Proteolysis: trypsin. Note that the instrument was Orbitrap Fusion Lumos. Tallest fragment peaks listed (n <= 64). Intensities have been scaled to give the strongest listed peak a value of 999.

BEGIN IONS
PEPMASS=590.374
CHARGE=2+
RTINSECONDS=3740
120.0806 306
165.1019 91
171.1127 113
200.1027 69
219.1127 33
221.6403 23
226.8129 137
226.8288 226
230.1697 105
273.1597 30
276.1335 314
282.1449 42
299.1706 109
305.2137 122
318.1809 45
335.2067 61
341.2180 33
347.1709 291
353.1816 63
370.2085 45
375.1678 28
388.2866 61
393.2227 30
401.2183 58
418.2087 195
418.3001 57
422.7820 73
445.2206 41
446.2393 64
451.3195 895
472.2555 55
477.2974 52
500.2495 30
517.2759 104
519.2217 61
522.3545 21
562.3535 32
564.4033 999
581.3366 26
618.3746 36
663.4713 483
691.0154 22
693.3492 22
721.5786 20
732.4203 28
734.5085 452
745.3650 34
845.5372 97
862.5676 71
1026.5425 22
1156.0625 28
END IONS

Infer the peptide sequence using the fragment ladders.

Precursor at m/z 590.374 and 2+, hence neutral mass 1178.733 Da.

The y series is read from the C-terminus and starts from water plus a proton (19.018):
y1 451.3195: +432.3017 = K(+304.21)
y2 564.4033: +113.0838 = L/I
y3 663.4713: +99.0680 = V
y4 734.5085: +71.0372 = A
y5 862.5676: +128.0591 = Q
Going from the last y ion to the whole peptide (MH+): 317.17 = a stretch of undetermined residues

From the N-terminus, the b series, with one proton (1.007) as its origin:
b2 171.1127: +170.1054 = a gap, perhaps A + V, or G + L/I
b3 318.1809: +147.0682 = F
b4 446.2393: +128.0584 = Q
b5 517.2759: +71.0366 = A
From the final b ion to the whole peptide (MH+ minus water): 644.45 = a stretch of undetermined residues

Together the steps give (170.1054 Da)FQAVLK(+304.21), with each open stretch written as its mass. Read L as L or I.

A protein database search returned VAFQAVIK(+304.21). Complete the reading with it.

The gap of 170.1054 is VA, calculated 170.106.
Calculated mass 1178.735 Da; observed 1178.733 Da.

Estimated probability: 0.99
Fragment annotation:
120.08 → imm(F)
171.11 → b2
200.10 → QA internal
219.11 → AF internal
276.13 → FQ internal
299.17 → QAV internal
305.21 → cleaved tag
318.18 → b3
347.17 → AFQ internal
418.21 → AFQA internal
446.24 → b4
451.32 → y1
500.25 → b5-NH3
517.28 → b5
564.40 → y2
663.47 → y3
734.51 → y4
845.54 → y5-NH3
862.57 → y5